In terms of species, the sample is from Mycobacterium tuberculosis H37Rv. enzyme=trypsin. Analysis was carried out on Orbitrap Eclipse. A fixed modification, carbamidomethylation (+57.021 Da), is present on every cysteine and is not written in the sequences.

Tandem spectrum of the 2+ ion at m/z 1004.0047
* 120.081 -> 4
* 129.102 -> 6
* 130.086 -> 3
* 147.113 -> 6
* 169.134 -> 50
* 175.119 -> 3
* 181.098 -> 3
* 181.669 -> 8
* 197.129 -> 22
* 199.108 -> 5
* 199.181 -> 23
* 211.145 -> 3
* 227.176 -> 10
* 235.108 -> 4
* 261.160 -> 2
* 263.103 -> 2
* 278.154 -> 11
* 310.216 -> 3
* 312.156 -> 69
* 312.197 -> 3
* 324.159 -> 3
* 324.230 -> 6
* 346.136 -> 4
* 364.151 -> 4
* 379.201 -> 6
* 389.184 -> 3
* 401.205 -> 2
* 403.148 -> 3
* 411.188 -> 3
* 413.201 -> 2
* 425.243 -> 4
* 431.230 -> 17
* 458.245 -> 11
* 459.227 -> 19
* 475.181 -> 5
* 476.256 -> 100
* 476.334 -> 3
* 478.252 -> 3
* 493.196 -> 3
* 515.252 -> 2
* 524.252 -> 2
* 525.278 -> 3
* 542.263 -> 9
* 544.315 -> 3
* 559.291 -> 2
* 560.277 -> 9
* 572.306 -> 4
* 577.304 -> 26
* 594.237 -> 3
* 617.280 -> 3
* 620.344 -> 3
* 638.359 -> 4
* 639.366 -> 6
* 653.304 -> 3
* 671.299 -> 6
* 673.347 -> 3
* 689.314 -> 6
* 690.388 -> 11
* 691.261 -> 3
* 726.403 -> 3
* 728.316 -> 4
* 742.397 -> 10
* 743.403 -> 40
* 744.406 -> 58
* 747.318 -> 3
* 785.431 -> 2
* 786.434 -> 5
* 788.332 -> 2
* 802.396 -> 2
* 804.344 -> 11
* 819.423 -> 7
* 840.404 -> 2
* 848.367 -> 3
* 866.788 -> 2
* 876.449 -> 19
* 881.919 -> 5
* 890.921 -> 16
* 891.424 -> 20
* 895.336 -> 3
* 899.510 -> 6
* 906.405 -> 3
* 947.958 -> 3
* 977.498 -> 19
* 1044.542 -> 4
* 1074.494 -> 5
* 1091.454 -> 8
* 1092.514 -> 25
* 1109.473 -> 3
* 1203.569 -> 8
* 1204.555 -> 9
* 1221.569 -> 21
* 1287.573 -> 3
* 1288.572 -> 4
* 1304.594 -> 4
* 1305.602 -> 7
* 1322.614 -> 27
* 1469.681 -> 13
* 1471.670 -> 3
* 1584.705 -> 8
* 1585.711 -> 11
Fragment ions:
476.256,y4
312.156,int PVD
169.134,int PV-CO
1322.614,y12
577.304,y5
1092.514,y10
199.181,a2
197.129,int PV
1221.569,y11
891.424,y16^2 isotope
459.227,y4-NH3
876.449,y8
977.498,y9
890.921,y16^2
1469.681,y13
1585.711,y14 isotope
458.245,y4-H2O
278.154,y2
690.388,y6
227.176,b2
1204.555,y11-NH3
560.277,y5-NH3
1584.705,y14
1203.569,y11-H2O
1305.602,y12-NH3
819.423,y7
129.102,y1-H2O
379.201,y3
689.314,int PVDFTE
147.113,y1
324.230,b3
786.434,b7
199.108,int TP
881.919,y16-H2O^2
120.081,immonium F
235.108,int DF-CO
364.151,int DFT
1304.594,y12-H2O
425.243,int LPVD
211.145,int LP
181.098,int TP-H2O
310.216,int LPV
653.304,y12-NH3^2
130.086,y1-NH3
403.148,int EDTG
493.196,int DFTE
802.396,y7-NH3
401.205,int TGEL
559.291,y5-H2O
263.103,int DF
Proposed peptides: {"ILPVDFTEDTGELTPTMK": "99%"}
Modifications: none
Formula: C89H143N19O31S
Monoisotopic mass: 2005.9918 Da
Share of listed intensity explained: 69%
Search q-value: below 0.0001
Species: Mycobacterium tuberculosis
Precursor neutral mass: 2005.995 Da
Residues the ladder does not order: none